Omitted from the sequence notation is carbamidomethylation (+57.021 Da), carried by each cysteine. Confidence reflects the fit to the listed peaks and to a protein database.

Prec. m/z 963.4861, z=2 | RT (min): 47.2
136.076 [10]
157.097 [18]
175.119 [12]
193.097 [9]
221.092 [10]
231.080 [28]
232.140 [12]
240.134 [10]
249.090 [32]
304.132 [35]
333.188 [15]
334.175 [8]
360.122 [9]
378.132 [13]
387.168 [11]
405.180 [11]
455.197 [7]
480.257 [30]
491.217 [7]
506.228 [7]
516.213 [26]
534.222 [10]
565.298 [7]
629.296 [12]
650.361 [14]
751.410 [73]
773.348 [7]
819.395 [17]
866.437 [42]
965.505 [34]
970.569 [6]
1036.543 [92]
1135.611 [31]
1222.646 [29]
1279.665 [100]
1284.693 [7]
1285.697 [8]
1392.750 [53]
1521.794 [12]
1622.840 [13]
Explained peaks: 175.119 y1, 232.140 y2, 333.188 y3, 480.257 y4, 650.361 y6, 751.410 y7, 866.437 y8, 965.505 y9, 1036.543 y10, 1135.611 y11, 1222.646 y12, 1279.665 y13, 1392.750 y14, 1521.794 y15, 1622.840 y16, 157.097 b2, 304.132 b3, 405.180 b4, 534.222 b5, 240.134 b3-CH4SO, 387.168 b4-H2O, 516.213 b5-H2O, 629.296 b6-H2O, 773.348 b8-H2O, 506.228 a5, 231.080 int M[+15.9949]T-H2O, 249.090 int M[+15.9949]T, 360.122 int M[+15.9949]TE-H2O, 378.132 int M[+15.9949]TE, 491.217 int M[+15.9949]TEL
Putative peptide: GVM[+15.9949]TELGSVAVDTGIFTGR
Confidence in the match: 0.99
PTMs: oxidation on M3
Chemical formula: C82H136N22O29S
Calculated mass: 1924.9564 Da
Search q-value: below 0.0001
Order not shown by the fragments: G1-V2, G14-I15

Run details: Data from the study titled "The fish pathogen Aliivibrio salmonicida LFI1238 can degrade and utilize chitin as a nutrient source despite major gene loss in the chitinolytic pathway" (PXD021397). This one is from Aliivibrio salmonicida LFI1238. Proteins were cut into peptides with trypsin. Measured on Q Exactive (HCD).